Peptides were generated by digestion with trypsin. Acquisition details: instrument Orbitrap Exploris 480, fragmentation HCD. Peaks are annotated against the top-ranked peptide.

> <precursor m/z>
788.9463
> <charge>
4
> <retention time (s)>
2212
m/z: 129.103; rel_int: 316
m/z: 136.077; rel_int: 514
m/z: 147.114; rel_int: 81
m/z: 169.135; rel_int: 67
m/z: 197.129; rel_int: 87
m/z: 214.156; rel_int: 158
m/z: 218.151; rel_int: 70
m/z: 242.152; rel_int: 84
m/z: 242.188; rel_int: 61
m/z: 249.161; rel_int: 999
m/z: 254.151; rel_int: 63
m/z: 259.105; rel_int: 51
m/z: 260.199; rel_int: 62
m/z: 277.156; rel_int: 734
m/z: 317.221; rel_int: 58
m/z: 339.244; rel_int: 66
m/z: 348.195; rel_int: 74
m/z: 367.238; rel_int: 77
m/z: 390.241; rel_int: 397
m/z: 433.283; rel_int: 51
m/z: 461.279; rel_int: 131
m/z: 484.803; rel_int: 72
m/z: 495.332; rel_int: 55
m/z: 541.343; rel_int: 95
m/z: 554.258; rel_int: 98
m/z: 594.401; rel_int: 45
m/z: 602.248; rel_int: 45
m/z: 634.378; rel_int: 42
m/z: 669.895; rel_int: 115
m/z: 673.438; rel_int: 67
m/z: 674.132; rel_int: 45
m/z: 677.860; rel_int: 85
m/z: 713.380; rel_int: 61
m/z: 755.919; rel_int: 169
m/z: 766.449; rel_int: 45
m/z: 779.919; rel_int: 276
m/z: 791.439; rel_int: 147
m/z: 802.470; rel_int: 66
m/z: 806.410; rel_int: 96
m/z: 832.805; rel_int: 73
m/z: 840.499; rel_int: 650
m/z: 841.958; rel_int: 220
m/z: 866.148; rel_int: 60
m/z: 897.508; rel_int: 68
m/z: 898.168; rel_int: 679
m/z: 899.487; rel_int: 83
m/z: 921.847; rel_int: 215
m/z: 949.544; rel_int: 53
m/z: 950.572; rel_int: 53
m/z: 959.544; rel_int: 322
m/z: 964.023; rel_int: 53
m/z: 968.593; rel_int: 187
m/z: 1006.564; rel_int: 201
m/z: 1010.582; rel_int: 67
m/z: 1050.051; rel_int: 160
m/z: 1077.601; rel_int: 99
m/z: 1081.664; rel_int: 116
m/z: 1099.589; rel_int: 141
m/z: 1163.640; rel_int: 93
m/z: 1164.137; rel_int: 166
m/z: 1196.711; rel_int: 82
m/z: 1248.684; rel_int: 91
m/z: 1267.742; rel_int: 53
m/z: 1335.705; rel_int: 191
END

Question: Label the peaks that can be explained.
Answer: {"147.114": "y1", "260.199": "y2", "840.499": "y8", "968.593": "y9", "484.803": "y9(2+)", "541.343": "y10(2+)", "1196.711": "y11", "1267.742": "y12", "634.378": "y12(2+)", "669.895": "y13(2+)", "755.919": "y15(2+)", "791.439": "y16(2+)", "841.958": "y17(2+)", "964.023": "y19(2+)", "1050.051": "y21(2+)", "1099.589": "y22(2+)", "1163.640": "y23(2+)", "1248.684": "y25(2+)", "898.168": "y27(3+)", "921.847": "y28(3+)", "959.544": "y29(3+)", "277.156": "b2", "390.241": "b3", "461.279": "b4", "129.103": "y1-18", "242.188": "y2-18", "899.487": "b18-17(2+)", "249.161": "a2", "433.283": "a4", "169.135": "PV-28 internal", "197.129": "PV internal", "254.151": "PVG internal", "339.244": "IKP internal", "367.238": "PVGI internal", "495.332": "PVGIK internal", "594.401": "PVGIKV internal", "136.077": "imm Y", "1164.137": "y23(2+)+i"}

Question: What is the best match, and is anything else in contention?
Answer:
1. YILAPVGIKVGDMITAGDAADIKPGNALQLK - 0.99
Another precursor seems to contribute: QISGNAGFEGSIVVAK/2 at m/z 788.92, with y2 218.151, b2 242.152, y3 317.221, y8 802.470, y9 949.544, y10 1006.564, y11 1077.601, y14 1335.705